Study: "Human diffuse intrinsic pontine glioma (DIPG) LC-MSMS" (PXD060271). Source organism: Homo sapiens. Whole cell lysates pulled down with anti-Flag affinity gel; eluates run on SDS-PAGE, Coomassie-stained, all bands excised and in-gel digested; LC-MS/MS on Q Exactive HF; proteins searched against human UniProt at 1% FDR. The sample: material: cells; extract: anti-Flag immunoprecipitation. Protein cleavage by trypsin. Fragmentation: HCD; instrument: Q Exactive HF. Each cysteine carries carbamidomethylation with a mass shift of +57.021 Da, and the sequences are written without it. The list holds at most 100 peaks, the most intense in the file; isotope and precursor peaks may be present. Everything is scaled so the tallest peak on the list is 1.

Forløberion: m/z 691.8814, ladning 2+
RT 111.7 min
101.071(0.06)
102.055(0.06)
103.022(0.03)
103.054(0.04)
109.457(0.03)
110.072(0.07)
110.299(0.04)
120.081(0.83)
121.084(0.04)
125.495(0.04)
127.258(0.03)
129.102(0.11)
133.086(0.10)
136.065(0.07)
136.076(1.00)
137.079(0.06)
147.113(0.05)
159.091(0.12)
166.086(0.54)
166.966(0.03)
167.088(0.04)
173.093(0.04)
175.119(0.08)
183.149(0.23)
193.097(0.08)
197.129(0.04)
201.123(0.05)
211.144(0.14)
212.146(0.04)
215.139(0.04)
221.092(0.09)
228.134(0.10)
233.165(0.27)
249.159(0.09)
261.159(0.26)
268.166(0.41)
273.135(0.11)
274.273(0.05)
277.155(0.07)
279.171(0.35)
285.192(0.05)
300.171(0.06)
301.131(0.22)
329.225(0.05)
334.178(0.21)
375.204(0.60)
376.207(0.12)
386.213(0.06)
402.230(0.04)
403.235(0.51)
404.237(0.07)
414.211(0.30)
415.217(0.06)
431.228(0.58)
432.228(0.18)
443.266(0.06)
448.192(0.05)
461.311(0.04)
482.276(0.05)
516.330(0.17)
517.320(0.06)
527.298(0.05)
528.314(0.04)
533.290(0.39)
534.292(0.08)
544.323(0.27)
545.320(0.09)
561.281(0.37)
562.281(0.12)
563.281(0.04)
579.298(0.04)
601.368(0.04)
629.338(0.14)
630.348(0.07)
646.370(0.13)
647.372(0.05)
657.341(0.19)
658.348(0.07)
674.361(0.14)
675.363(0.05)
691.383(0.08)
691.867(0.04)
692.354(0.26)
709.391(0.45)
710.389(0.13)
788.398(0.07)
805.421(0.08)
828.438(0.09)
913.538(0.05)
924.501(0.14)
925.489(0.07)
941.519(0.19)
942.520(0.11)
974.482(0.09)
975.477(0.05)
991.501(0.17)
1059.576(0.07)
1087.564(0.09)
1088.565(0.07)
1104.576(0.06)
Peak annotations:
120.08	imm. F
121.08	imm. F isotope
136.08	imm. Y
137.08	imm. Y isotope
159.09	imm. W
166.09	y1+
167.09	y1+ isotope
183.15	int. IP-CO
193.10	int. GY-CO
211.14	int. IP
212.15	int. IP isotope
221.09	int. GY
228.13	int. LN
233.17	a2+
249.16	int. YI-CO
261.16	b2+
268.17	int. PLG
273.14	int. NW-CO
277.16	int. YI
279.17	y2+
300.17	int. WI
301.13	int. NW
334.18	int. LGY
375.20	b3+
376.21	b3+ isotope
414.21	int. LNW
415.22	int. LNW isotope
431.23	int. PLGY
432.23	int. PLGY isotope
527.30	int. LNWI
533.29	a4+
534.29	a4+ isotope
561.28	b4+
562.28	b4+ isotope
563.28	b4+ 2nd isotope
646.37	a5+
647.37	a5+ isotope
657.34	b5-NH3+
658.35	b5-NH3+ isotope
674.36	b5+
675.36	b5+ isotope
709.39	y6+
710.39	y6+ isotope
924.50	b8-NH3+
941.52	b8+
942.52	b8+ isotope
1087.56	b9-NH3+
1088.57	b9-NH3+ isotope
1104.58	b9+
Possible identities:
1. FLNWIPLGYIF - 99%
PTMs: none | Precursor mass error: +3.5 ppm | Matched intensity: 71% | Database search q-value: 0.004 | Specificity: one end was not made by the enzyme | Order not shown by the fragments: F1-L2, P6-G8